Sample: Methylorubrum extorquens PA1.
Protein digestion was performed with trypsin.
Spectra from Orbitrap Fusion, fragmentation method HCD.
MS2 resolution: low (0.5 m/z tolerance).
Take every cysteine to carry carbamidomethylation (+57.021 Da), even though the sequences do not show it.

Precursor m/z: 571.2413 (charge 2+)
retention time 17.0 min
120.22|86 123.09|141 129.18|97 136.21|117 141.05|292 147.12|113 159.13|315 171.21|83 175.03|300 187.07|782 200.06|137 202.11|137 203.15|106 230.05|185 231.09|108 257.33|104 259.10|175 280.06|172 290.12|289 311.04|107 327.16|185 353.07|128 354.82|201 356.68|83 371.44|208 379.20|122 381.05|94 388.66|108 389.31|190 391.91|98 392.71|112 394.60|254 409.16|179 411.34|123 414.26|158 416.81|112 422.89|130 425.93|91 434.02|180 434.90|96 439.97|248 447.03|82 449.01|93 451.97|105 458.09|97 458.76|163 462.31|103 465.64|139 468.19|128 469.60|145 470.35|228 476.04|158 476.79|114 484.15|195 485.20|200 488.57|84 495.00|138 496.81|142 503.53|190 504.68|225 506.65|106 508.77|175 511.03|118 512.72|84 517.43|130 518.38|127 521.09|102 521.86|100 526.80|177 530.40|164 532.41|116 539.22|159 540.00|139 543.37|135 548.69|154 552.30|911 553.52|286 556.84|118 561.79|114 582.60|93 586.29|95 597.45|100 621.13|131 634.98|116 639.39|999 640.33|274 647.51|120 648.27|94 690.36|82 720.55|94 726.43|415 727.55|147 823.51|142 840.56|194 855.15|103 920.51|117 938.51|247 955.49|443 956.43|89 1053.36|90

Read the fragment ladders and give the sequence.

Neutral mass 1140.468 Da (precursor m/z 571.2413, 2+).

y ladder from the C-terminus, baseline water + proton = 19.018:
y1 175.03: +156.01 = R
y2 290.12: +115.09 = D
y3 389.31: +99.19 = V
y4 552.30: +162.99 = Y
y5 639.39: +87.09 = S
y6 726.43: +87.04 = S
y7 840.56: +114.13 = N
y8 955.49: +114.93 = D
Remainder from the last y ion to MH+: 185.99 = possibly W, or A + D, or E + G, or S + V (order not shown)

What the steps support is [gap 185.99]DNSSYVDR; they leave the rest open.

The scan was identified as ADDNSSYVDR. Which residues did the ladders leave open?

Gap 185.99 -> AD (186.064)
The whole peptide comes to 1140.468 Da, against 1140.468 measured.

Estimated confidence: 99%
Fragment ions: [(175.03, "y1+"), (290.12, "y2+"), (389.31, "y3+"), (552.30, "y4+"), (639.39, "y5+"), (726.43, "y6+"), (840.56, "y7+"), (955.49, "y8+"), (187.07, "b2+"), (485.20, "b5-H2O+"), (159.13, "a2+"), (136.21, "immonium Y"), (640.33, "y5+ iso1"), (727.55, "y6+ iso1"), (956.43, "y8+ iso1")]